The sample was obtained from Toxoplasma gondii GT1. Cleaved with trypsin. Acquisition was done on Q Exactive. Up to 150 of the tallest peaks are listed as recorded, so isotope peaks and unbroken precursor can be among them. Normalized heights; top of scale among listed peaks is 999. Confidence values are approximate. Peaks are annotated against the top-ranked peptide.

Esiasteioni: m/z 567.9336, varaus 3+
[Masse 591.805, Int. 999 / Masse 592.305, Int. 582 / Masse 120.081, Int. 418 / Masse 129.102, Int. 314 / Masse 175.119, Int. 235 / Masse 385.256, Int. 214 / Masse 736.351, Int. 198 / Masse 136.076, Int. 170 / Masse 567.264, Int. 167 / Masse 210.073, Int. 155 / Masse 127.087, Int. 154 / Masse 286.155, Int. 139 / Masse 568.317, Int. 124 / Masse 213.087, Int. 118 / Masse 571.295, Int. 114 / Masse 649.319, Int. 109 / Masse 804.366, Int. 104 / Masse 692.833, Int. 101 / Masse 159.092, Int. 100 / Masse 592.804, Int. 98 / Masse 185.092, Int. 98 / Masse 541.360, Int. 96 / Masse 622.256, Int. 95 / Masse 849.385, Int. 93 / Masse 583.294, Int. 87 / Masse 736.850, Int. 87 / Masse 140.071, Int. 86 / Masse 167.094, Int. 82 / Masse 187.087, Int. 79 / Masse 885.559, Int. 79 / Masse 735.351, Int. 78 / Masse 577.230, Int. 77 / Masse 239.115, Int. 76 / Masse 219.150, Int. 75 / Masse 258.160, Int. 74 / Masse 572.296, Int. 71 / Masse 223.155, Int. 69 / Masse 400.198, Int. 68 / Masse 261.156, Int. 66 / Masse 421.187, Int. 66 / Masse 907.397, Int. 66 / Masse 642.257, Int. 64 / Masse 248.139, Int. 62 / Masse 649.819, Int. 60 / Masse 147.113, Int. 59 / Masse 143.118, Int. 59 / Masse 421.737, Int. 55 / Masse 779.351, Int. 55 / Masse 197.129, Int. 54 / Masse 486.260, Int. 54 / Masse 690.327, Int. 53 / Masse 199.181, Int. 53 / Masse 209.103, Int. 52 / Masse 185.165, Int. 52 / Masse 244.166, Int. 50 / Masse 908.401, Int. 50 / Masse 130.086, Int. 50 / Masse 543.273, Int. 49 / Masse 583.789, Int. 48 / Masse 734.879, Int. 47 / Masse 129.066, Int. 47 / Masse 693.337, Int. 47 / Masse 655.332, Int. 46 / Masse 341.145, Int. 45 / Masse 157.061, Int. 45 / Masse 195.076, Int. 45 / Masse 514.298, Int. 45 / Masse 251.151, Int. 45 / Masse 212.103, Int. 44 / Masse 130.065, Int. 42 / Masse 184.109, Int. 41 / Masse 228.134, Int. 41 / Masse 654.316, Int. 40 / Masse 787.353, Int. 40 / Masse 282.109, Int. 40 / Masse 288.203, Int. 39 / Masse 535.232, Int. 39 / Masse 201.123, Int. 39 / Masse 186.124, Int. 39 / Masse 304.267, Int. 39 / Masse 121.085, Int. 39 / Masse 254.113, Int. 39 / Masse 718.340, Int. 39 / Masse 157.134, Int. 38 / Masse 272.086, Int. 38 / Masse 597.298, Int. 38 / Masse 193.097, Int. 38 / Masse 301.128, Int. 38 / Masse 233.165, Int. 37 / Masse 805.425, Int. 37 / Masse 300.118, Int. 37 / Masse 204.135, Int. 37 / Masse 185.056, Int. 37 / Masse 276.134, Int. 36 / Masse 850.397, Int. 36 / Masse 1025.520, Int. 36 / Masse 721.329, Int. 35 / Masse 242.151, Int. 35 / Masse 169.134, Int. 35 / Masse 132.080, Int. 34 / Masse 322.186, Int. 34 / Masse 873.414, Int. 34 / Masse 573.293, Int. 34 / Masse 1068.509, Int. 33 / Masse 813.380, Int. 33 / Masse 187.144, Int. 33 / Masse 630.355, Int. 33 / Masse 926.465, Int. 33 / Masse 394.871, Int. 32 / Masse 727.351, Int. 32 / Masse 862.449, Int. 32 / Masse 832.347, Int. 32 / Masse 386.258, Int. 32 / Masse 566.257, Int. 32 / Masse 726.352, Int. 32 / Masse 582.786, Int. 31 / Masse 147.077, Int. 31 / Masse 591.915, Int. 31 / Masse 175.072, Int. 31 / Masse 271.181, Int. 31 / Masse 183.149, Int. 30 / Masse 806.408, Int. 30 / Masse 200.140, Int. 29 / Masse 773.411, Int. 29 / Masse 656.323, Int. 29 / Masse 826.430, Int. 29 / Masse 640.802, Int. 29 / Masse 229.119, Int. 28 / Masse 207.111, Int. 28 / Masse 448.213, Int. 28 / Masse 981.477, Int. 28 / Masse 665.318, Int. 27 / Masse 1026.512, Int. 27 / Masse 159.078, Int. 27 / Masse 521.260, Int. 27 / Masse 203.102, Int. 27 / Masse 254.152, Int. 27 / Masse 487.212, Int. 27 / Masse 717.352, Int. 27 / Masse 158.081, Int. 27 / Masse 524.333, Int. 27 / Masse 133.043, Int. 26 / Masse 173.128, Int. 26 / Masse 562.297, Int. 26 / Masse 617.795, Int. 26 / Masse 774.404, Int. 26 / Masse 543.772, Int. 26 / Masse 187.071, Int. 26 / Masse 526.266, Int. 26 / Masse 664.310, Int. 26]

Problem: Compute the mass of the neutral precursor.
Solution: By the relation M = (m/z − 1.00728) × 3, M is 1700.779 Da.

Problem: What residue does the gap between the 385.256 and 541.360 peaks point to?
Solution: Peak-to-peak difference 156.104; matches arginine (R), residue mass 156.101.

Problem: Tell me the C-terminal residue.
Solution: That is arginine (R).

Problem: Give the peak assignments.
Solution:
175.119 y1+ +R
288.203 y2+ +I
385.256 y3+ +P
541.360 y4+ +R
271.181 y4++
421.737 y6++ +WD
486.260 y7++ +E
543.273 y8++ +N
591.805 y9++ +P
649.319 y10++ +D
692.833 y11++ +S
736.351 y12++ +S
524.333 y4-NH3+
583.294 y9-NH3++
640.802 y10-NH3++
727.351 y12-H2O++
213.087 b2-H2O+
300.118 b3-H2O+
203.102 a2+
341.145 PNE internal
642.257 PNEWD internal
159.092 W immonium
386.258 y3+ iso1
543.772 y8++ iso1
592.305 y9++ iso1
592.804 y9++ iso2
649.819 y10++ iso1
693.337 y11++ iso1
736.850 y12++ iso1

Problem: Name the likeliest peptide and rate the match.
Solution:
#1 ETSSDPNEWDRPIR - 99%

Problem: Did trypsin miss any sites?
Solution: There are none.

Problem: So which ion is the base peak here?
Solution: The signal at m/z 591.805 corresponds to y9++, namely the last 9 residues (PNEWDRPIR), charge 2+.

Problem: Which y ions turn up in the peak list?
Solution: y1, y2, y3, y4, y6, y7, y8, y9, y10, y11 and y12.